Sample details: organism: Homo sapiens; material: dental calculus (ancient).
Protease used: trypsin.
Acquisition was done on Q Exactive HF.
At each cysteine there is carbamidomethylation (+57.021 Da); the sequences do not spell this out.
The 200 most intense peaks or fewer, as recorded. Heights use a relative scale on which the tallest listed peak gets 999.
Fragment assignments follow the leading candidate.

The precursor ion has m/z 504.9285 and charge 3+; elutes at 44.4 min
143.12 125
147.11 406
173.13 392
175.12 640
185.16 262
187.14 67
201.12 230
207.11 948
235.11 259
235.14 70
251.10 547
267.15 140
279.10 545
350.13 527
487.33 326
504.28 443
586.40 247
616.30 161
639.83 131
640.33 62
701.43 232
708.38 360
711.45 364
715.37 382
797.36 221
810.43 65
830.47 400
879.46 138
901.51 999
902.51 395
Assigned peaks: 901.51 y8, 207.11 a2, 251.10 int. DY-CO, 279.10 int. DY, 350.13 b3, 147.11 y1, 830.47 y7, 902.51 y8 isotope, 487.33 y4, 235.11 b2, 586.40 y5, 701.43 y6, 639.83 y11²⁺, 640.33 y11²⁺ isotope
Peptide call: YADYVAEDVAIRK (almost certain)
PTMs: none | Molecular formula: C68H105N17O22 | Error: +1.1 ppm | Bonds covered: 8 of 12 | Precursor neutral mass: 1511.764 Da | Order not fixed by the main ion series: Y1-A2, Y4-V5, A10-R12